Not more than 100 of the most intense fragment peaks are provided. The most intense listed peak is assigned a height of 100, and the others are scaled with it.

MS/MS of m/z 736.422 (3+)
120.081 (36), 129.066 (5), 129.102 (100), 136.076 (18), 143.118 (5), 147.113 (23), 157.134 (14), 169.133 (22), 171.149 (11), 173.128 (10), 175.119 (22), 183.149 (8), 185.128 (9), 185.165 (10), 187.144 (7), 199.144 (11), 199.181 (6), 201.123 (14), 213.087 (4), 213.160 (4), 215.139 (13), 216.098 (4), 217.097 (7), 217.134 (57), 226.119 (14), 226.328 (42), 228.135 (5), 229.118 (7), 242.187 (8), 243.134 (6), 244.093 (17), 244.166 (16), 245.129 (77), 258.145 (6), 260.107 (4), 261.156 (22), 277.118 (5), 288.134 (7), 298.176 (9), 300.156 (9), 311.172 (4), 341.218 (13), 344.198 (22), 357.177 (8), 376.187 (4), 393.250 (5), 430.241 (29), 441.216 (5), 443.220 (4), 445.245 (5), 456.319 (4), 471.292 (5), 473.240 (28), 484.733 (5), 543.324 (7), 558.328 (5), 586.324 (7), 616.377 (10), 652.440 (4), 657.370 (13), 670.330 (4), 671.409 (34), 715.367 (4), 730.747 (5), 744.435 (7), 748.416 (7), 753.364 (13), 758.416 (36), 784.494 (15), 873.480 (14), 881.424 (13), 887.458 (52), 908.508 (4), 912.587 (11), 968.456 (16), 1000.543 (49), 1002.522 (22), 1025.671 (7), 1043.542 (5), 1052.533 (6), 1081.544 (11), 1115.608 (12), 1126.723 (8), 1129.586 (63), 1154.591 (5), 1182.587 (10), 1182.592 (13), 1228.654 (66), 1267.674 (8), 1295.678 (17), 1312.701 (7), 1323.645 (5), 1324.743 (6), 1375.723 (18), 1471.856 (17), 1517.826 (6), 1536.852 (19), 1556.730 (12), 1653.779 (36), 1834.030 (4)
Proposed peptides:
  FRYGGTAQSLTLKLPVTINK (confidence 0.99)
Modified residues: none | Formula: C101H167N27O28 | Theoretical neutral mass: 2206.2474 Da | Share of listed intensity explained: 27% | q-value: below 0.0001 | Protein match: AP-2 complex subunit alpha (Ap2a1, A0A8I6A4J2) | Protein's organism: Rattus norvegicus | Residues whose order the peaks leave open: F1-A7, P15-T17
Peak identities: 120.081: imm(F) | 129.102: y1-H2O | 136.076: imm(Y) | 147.113: y1 | 261.156: y2 | 441.216: b8 2+ | 484.733: b9 2+ | 671.409: y6 | 730.747: precursor-NH3 3+ | 753.364: b7 | 784.494: y7 | 881.424: b8 | 908.508: b17-H2O 2+ | 912.587: y8 | 968.456: b9 | 1025.671: y9 | 1081.544: b10 | 1126.723: y10 | 1154.591: a11 | 1182.592: b11 | 1267.674: a12 | 1295.678: b12 | 1536.852: b14 | 1834.030: b17
Probable co-eluting peptide: PFVELETNLPASR, 2+, precursor 736.89. Ions: 175.119: y1 | 245.129: b2 | 344.198: b3 | 430.241: y4 | 473.240: b4 | 543.324: y5 | 586.324: b5 | 657.370: y6 | 715.367: b6 | 758.416: y7 | 887.458: y8 | 1000.543: y9 | 1043.542: b9 | 1129.586: y10 | 1228.654: y11 | 1375.723: y12

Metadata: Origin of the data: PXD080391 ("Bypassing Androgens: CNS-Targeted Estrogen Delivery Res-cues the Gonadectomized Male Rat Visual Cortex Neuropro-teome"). The analysed material came from Rattus norvegicus. The sample: strain: Brown Norway; material: visual cortex; treatment: orchiectomy. The protease here was trypsin. The mass spectrometer used for acquisition was Orbitrap Exploris 480.